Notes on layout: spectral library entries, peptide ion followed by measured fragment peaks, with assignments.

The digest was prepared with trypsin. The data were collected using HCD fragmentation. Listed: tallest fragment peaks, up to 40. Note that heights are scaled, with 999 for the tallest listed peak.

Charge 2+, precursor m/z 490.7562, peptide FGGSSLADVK
69.070 38
70.066 142
72.081 105 <imm(V)>
84.045 81
84.081 85 <imm(K-NH3)>
86.097 999 <imm(L/I)>
101.071 28
102.055 52
104.053 42
110.071 58
120.081 990 <imm(F)>
129.102 121 <y1-H2O>
130.086 50 <y1-NH3>
136.076 77
147.113 150 <y1>
157.133 38
158.092 29
159.092 30
173.128 38 <int. SL-CO>
175.119 94
177.102 82 <a2>
183.113 63 <int. SL-H2O>
183.149 44
197.128 57
199.180 42
201.123 87 <int. SL>
205.097 97 <b2>
215.139 34
229.117 53
246.181 105 <y2>
278.153 97
313.660 35
361.205 57 <y3>
393.179 46
432.247 40 <y4>
632.358 29 <y6>
753.343 47
776.417 29 <y8>
833.437 56 <y9>
868.365 30
Estimated probability: 0.99

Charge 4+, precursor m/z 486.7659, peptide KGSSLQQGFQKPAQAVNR
165.102 36
175.119 65 <y1>
177.102 95 <int. GF-CO>
186.124 35 <b2>
205.097 41 <int. GF>
222.123 39
239.150 136
240.098 35
240.134 169
272.135 46 <y2-NH3>
273.157 33 <b3>
276.134 49 <int. FQ>
289.162 60 <y2>
297.155 74 <int. PAQ>
324.166 36
333.155 68 <int. QGF>
342.177 98 <b4-H2O>
360.187 118 <b4>
368.192 57 <int. PAQA>
378.211 49 <y7^2+>
388.230 80 <y3>
399.165 59
442.258 62 <y8^2+>
445.277 81 <a5>
455.262 94 <b5-H2O>
459.267 187 <y4>
473.272 195 <b5>
490.298 139
497.776 41 <y9-NH3^2+>
570.299 57 <y5-NH3>
584.306 33 <b6-NH3>
587.325 73 <y5>
601.330 110 <b6>
608.333 40 <y11^2+>
658.363 91 <y6>
663.356 33
663.853 54 <y12-NH3^2+>
738.389 91 <y7-NH3>
755.415 999 <y7>
883.511 123 <y8>
Estimated probability: 0.99